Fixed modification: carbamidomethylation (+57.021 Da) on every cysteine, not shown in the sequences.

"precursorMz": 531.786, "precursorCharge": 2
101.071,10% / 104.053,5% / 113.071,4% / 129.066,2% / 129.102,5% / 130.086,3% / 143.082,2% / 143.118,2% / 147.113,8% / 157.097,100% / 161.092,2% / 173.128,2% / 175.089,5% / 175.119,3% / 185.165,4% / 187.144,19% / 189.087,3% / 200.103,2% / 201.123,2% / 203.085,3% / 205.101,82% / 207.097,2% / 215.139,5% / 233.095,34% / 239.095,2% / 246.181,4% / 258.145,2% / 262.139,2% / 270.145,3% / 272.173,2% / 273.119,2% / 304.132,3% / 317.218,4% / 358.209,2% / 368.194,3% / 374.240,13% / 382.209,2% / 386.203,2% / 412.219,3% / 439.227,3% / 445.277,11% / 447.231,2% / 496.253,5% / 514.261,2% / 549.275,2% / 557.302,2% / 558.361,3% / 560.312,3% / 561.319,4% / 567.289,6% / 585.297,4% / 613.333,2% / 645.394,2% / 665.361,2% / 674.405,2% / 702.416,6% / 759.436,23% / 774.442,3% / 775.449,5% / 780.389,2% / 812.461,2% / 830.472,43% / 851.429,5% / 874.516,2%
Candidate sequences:
1) TMAGGSLAGAVK 0.99
Chemical formula: C44H79N13O15S
Calculated mass: 1061.5539 Da
Share of listed intensity explained: 56%
Cleavages seen: 10 of 11
Marked peaks:
101.071,10% = internal AG-CO / 104.053,5% = immonium M / 113.071,4% = ? / 129.066,2% = internal AG / 129.102,5% = y1-H2O / 130.086,3% = y1-NH3 / 143.082,2% = ? / 143.118,2% = ? / 147.113,8% = y1 / 157.097,100% = ? / 161.092,2% = ? / 173.128,2% = internal SL-CO / 175.089,5% = internal MA-CO / 175.119,3% = ? / 185.165,4% = ? / 187.144,19% = ? / 189.087,3% = ? / 200.103,2% = internal AGA / 201.123,2% = internal SL / 203.085,3% = internal MA / 205.101,82% = a2 / 207.097,2% = ? / 215.139,5% = ? / 233.095,34% = b2 / 239.095,2% = ? / 246.181,4% = y2 / 258.145,2% = internal GSL / 262.139,2% = ? / 270.145,3% = ? / 272.173,2% = ? / 273.119,2% = internal AGGS / 304.132,3% = b3 / 317.218,4% = y3 / 358.209,2% = ? / 368.194,3% = ? / 374.240,13% = y4 / 382.209,2% = ? / 386.203,2% = ? / 412.219,3% = ? / 439.227,3% = ? / 445.277,11% = y5 / 447.231,2% = ? / 496.253,5% = ? / 514.261,2% = ? / 549.275,2% = ? / 557.302,2% = ? / 558.361,3% = y6 / 560.312,3% = ? / 561.319,4% = ? / 567.289,6% = ? / 585.297,4% = ? / 613.333,2% = ? / 645.394,2% = y7 / 665.361,2% = ? / 674.405,2% = ? / 702.416,6% = y8 / 759.436,23% = y9 / 774.442,3% = ? / 775.449,5% = ? / 780.389,2% = ? / 812.461,2% = y10-H2O / 830.472,43% = y10 / 851.429,5% = ? / 874.516,2% = ?

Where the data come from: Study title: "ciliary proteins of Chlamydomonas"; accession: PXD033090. Source organism: Chlamydomonas reinhardtii. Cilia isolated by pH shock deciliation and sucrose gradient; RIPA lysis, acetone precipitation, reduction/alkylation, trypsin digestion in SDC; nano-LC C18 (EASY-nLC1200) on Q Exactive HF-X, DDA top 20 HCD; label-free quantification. Recorded for this sample: strain: 21gr (CC-1690, mt+); genotype: wild type; material: cilia. Cleavage enzyme: trypsin. For these spectra the fragmentation method was HCD.